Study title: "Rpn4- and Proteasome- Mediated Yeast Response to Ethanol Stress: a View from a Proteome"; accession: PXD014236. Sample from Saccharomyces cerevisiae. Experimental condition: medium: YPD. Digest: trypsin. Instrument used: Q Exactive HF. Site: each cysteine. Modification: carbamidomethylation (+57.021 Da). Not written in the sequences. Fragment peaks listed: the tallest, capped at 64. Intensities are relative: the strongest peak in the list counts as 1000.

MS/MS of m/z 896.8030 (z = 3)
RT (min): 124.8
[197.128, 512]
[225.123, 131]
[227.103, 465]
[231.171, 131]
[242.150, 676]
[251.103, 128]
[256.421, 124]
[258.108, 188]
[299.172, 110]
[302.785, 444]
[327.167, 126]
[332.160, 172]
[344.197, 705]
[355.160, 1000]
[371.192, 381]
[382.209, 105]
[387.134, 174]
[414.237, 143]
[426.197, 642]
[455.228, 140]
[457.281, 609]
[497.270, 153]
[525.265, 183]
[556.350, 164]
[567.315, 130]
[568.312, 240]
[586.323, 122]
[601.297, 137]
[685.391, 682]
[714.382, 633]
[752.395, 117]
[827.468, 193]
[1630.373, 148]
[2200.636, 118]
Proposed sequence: IQEPVFLVEIQCPEQAVGGIYSVL, 90%
Modified residues: only the fixed ones; Theoretical neutral mass: 2687.3880 Da; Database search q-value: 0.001; Source protein: Elongation factor 2 (EFT1, P32324); Position in protein: 724-747; Organism: Saccharomyces cerevisiae; Precursor neutral mass: 2687.387 Da; Termini: one end was not made by the enzyme; Order taken from the database: I1-Q2, P4-V5, V8-S22, V23-L24
Explained peaks:
| m/z | ion |
|---|---|
| 355.160 | internal QEP |
| 344.197 | internal PVF |
| 685.391 | internal PVFLVE |
| 242.150 | b2 |
| 426.197 | internal PEQA |
| 714.382 | b6 |
| 457.281 | internal PVFL |
| 371.192 | b3 |
| 827.468 | b7 |
| 525.265 | internal PEQAV |
| 387.134 | internal CPE |
| 556.350 | internal PVFLV |
| 225.123 | b2-NH3 |
| 231.171 | y2 |
| 567.315 | b5 |
| 299.172 | internal QAV |